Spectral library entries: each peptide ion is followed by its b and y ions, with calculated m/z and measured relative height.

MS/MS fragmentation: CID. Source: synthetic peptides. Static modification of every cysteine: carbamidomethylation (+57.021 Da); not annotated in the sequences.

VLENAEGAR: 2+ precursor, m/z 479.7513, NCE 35
175.119	4	y1
213.160	32	b2
246.156	2	y2
252.132	1	y5^2
303.178	17	y3
309.154	1	y6^2
342.202	8	b3
373.675	6	y7^2
430.217	13	y8^2
432.220	24	y4
456.245	5	b4
503.257	10	y5
527.282	8	b5
617.300	29	y6
656.325	4	b6
713.346	1	b7
746.343	100	y7
784.384	2	b8
859.427	5	y8

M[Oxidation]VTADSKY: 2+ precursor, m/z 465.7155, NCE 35
182.081	36	y1
247.111	49	b2
292.140	5	y5^2
310.176	13	y2
342.664	8	y6^2
348.159	28	b3
375.179	58	b7^2
392.198	7	y7^2
397.208	61	y3
419.196	11	b4
512.235	30	y4
534.223	44	b5
583.272	45	y5
621.255	13	b6
684.320	100	y6
749.350	47	b7
783.388	5	y7

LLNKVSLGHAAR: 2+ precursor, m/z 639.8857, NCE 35
227.175	5	b2
246.156	2	y2
312.682	1	y6^2
317.193	5	y3
328.211	1	b6^2
341.218	8	b3
356.198	2	y7^2
413.263	1	b8^2
454.252	11	y4
469.313	20	b4
511.274	36	y5
517.311	1	b10^2
526.802	30	y10^2
568.382	41	b5
583.344	14	y11^2
624.358	21	y6
655.414	6	b6
711.390	100	y7
768.498	11	b7
810.458	75	y8
825.519	5	b8
938.553	10	y9
962.578	5	b9
1033.615	4	b10
1052.596	9	y10
1104.652	7	b11
1165.680	1	y11

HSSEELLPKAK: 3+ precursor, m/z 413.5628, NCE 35
147.113	1	y1
173.626	1	y3^2
218.150	2	y2
221.090	1	b4^2
222.152	11	y4^2
225.098	2	b2
278.694	5	y5^2
285.611	2	b5^2
312.130	1	b3
335.237	7	y6^2
342.153	7	b6^2
346.245	2	y3
398.695	7	b7^2
399.758	3	y7^2
441.173	4	b4
443.298	100	y4
464.279	1	y8^2
507.795	3	y9^2
511.269	1	b9^2
546.788	4	b10^2
551.311	6	y10^2
556.382	16	y5
570.215	27	b5
669.466	2	y6
683.299	50	b6
796.384	4	b7
798.508	1	y7
893.436	1	b8
927.551	1	y8
1021.531	1	b9

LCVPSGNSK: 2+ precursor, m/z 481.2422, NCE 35
147.113	1	y1
203.108	1	y4^2
234.145	1	y2
274.122	40	b2
295.151	1	y6^2
344.685	1	y7^2
348.188	1	y3
373.190	40	b3
405.209	1	y4
424.700	4	y8^2
470.243	1	b4
492.241	2	y5
557.275	1	b5
589.294	100	y6
614.297	1	b6
688.362	54	y7
728.340	1	b7
815.372	1	b8
848.393	2	y8

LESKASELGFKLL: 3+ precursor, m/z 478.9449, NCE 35
187.144	1	y3^2
243.134	23	b2
245.186	2	y2
260.678	1	y4^2
265.153	1	b5^2
289.189	4	y5^2
308.669	1	b6^2
330.166	1	b3
345.731	19	y6^2
373.190	13	b7^2
373.281	13	y3
410.252	1	y7^2
429.732	31	b8^2
453.768	1	y8^2
458.243	7	b9^2
458.261	7	b4
489.287	1	y9^2
520.349	14	y4
529.298	2	b5
531.777	6	b10^2
553.334	1	y10^2
577.371	70	y5
595.824	5	b11^2
596.850	100	y11^2
616.330	8	b6
652.366	33	b12^2
661.372	22	y12^2
690.455	9	y6
745.373	25	b7
819.497	1	y7
858.457	3	b8
906.529	1	y8
915.478	1	b9
977.567	1	y9
1062.547	1	b10
1105.662	1	y10
1190.642	1	b11

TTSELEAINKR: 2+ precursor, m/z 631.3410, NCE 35
203.103	4	b2
290.135	1	b3
301.193	1	y5^2
303.214	4	y2
365.714	2	y6^2
417.257	20	y3
419.177	5	b4
422.256	10	y7^2
486.777	9	y8^2
530.293	100	y9^2
530.341	100	y4
532.261	3	b5
544.285	1	b10^2
580.817	18	y10^2
601.378	56	y5
661.304	2	b6
730.421	58	y6
732.341	4	b7
843.505	32	y7
845.425	2	b8
959.468	1	b9
972.547	10	y8
1059.579	20	y9
1087.563	1	b10
1160.627	1	y10

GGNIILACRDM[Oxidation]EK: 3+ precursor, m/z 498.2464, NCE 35
147.113	1	y1
212.099	1	y3^2
229.093	5	b3
276.155	1	y2
342.177	12	b4
347.663	1	y5^2
423.191	1	y3
427.678	3	y6^2
455.261	4	b5
463.197	11	y7^2
478.261	1	b9^2
519.739	21	y8^2
535.774	1	b10^2
538.218	1	y4
568.345	2	b6
576.281	100	y9^2
609.292	1	b11^2
632.823	8	y10^2
639.382	1	b7
689.844	7	y11^2
718.355	1	y12^2
799.413	1	b8
854.349	1	y6
925.387	1	y7

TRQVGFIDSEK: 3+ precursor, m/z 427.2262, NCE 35
147.113	1	y1
193.611	1	b3^2
243.145	6	b4^2
258.156	18	b2
271.656	24	b5^2
276.155	1	y2
296.153	48	y5^2
345.190	62	b6^2
363.187	9	y3
369.687	45	y6^2
386.215	9	b3
398.198	22	y7^2
401.732	78	b7^2
447.732	4	y8^2
459.246	6	b8^2
478.214	100	y4
485.283	15	b4
502.762	3	b9^2
511.761	1	y9^2
542.305	28	b5
567.283	3	b10^2
589.812	1	y10^2
591.298	79	y5
689.373	38	b6
738.367	29	y6
795.388	14	y7
802.457	1	b7

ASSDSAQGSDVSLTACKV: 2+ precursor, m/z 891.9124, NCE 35
361.135	3	b4
406.212	24	y3
448.167	5	b5
477.249	25	y4
519.205	9	b6
540.274	2	y10^2
578.297	76	y5
647.263	15	b7
668.332	5	y13^2
691.381	28	y6
704.285	3	b8
711.848	9	y14^2
769.362	6	y15^2
778.413	80	y7
791.317	7	b9
812.878	33	y16^2
833.373	26	b17^2
856.394	23	y17^2
877.481	18	y8
906.344	8	b10
992.508	28	y9
1005.412	29	b11
1079.540	23	y10
1092.444	8	b12
1136.562	100	y11
1205.528	28	b13
1264.620	31	y12
1306.576	18	b14
1335.657	17	y13
1377.613	18	b15
1422.689	17	y14
1537.643	12	b16
1537.716	12	y15

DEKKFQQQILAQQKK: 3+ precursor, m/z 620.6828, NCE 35
187.090	1	b3^2
202.137	1	y3^2
245.077	8	b2
251.137	1	b4^2
266.166	1	y4^2
275.208	4	y2
301.685	1	y5^2
358.227	6	y6^2
373.172	2	b3
403.266	5	y3
414.769	4	y7^2
452.730	4	b7^2
478.798	3	y8^2
501.267	8	b4
516.759	7	b8^2
531.325	11	y4
542.827	9	y9^2
573.301	19	b9^2
602.362	58	y5
606.857	4	y10^2
629.843	3	b10^2
648.335	8	b5
665.362	8	b11^2
680.391	49	y11^2
715.446	100	y6
729.391	9	b12^2
744.438	85	y12^2
776.394	12	b6
793.420	16	b13^2
808.486	51	y13^2
828.530	36	y7
857.468	36	b14^2
904.452	4	b7
956.589	9	y8
1032.511	3	b8
1084.647	2	y9
1145.595	3	b9
1212.706	1	y10
1258.679	1	b10
1329.716	1	b11
1359.774	1	y11
1457.775	1	b12

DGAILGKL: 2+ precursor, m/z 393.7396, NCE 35
132.102	14	y1
173.056	6	b2
244.093	20	b3
260.197	5	y2
272.197	3	y5^2
307.715	2	y6^2
317.218	78	y3
328.192	15	b7^2
336.226	1	y7^2
357.177	48	b4
430.302	100	y4
470.261	53	b5
527.282	3	b6
543.386	34	y5
614.424	6	y6
655.377	36	b7
671.445	1	y7